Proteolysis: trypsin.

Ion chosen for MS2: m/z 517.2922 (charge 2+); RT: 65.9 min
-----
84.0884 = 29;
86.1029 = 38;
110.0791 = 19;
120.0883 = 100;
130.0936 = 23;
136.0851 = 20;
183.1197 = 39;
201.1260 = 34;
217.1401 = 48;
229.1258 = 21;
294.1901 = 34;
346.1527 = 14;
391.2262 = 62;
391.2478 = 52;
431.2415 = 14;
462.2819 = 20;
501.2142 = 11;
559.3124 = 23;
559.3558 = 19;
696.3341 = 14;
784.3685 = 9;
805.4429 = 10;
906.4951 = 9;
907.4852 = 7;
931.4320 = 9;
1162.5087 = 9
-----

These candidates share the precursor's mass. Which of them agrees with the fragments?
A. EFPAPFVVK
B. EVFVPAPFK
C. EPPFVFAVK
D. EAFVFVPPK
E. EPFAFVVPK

EVFVPAPFK, option B. For the b and y ions, the match counts are 0 for A, 6 for B, 0 for C, 1 for D and 0 for E.

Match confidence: firm, 99%
Identified fragments: a2 (201.1260) | b2 (229.1258) | y2 (294.1901) | y3 (391.2262) | y4 (462.2819) | y5 (559.3124) | y7 (805.4429)